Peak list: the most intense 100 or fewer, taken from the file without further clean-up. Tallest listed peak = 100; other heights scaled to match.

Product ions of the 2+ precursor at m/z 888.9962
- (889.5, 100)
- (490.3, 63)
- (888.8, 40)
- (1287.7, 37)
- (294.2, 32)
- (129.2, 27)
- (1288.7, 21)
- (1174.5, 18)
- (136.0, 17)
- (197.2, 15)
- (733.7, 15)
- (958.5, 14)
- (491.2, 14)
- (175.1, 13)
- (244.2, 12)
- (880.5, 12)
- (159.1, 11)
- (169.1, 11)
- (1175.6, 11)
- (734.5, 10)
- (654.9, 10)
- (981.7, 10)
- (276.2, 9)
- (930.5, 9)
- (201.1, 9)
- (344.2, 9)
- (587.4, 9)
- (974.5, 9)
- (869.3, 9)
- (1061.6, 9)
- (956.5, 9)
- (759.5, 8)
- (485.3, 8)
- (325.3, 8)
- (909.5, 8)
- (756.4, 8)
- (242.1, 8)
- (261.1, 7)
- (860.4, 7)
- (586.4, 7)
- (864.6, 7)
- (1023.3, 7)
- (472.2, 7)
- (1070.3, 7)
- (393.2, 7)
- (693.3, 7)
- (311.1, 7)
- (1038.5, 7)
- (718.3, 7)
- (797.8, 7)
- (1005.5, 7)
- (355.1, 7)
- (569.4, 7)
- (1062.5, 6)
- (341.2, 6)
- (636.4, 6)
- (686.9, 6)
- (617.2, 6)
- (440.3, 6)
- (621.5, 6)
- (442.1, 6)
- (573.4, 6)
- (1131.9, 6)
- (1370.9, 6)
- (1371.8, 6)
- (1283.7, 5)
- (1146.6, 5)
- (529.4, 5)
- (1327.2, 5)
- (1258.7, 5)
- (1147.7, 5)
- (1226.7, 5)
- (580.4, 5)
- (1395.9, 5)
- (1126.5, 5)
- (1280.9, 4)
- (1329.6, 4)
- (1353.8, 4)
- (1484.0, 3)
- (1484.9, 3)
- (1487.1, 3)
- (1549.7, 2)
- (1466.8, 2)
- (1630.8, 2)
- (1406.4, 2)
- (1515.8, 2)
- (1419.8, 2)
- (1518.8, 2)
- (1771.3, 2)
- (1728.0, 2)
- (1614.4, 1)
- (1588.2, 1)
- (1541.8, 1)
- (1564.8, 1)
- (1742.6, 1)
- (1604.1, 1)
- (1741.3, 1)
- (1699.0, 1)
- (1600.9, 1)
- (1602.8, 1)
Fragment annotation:
y_2	294.2
y_3	393.2
y_4	490.3
y_8	958.5
y_11	1280.9
b_2	311.1
b_8	1061.6
b_9	1174.5
b_10	1287.7
b_13	1630.8
y_1-18	129.2
y_2-18	276.2
y_5-17	586.4
a_9	1146.6
a_13	1602.8
Y immonium	136.0
W immonium	159.1
y_4 iso1	491.2
b_8 iso1	1062.5
b_9 iso1	1175.6
b_10 iso1	1288.7
Assignment: FYWGHKEILIPVFK
Match confidence: 99%
Modified residues: none | Chemical formula: C91H129N19O18 | Monoisotopic mass: 1775.9763 Da | Precursor error: +0.9 ppm | Protein's organism: Homo sapiens

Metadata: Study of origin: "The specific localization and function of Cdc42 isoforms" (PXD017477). The origin of the sample is Homo sapiens. Sample conditions: strain: HEK; material: cell lysate; extract: GFP-Trap immunoprecipitation, on-bead trypsin/LysC digest; time: 2 days after transfection. Protein digestion was performed with trypsin. How were the spectra acquired? On Orbitrap Fusion, using HCD. The fragment scans are low resolution (about ±0.5 m/z).